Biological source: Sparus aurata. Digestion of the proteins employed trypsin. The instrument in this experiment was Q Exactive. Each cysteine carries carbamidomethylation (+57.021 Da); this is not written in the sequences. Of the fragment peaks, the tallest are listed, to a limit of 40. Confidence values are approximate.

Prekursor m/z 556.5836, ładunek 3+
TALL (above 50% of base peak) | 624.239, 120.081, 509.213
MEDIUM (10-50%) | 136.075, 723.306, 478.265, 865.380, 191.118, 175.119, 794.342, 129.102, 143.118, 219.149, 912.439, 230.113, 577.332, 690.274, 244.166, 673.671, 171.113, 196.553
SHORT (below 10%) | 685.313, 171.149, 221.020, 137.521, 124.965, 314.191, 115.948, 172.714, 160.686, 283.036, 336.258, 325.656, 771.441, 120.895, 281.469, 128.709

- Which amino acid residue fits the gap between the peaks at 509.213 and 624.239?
  Observed 115.026, residue mass 115.027, matched to aspartate (D).

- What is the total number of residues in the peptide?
  It contains 15 residues.

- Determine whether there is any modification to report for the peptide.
  No modifications to list.

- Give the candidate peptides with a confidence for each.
  ATQEEMLAAVDSCSR (prob. 0.99)

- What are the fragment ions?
  175.119 y1 +R, 509.213 y4 +SCS, 624.239 y5 +D, 723.306 y6 +V, 794.342 y7 +A, 865.380 y8 +A, 690.274 b6

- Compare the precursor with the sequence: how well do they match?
  Referenced to the computed m/z of 556.5836, the error is -0.1 ppm.

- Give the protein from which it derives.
  Methylmalonate-semialdehyde/malonate-semialdehyde dehydrogenase [acylating], mitochondrial (ALDH6A1, A0A671YPH3), residues 64 to 78.

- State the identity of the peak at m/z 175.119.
  At m/z 175.119 the ion is y1, which denotes the last residue (R), charge 1+.

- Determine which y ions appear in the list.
  y1, y4, y5, y6, y7 and y8.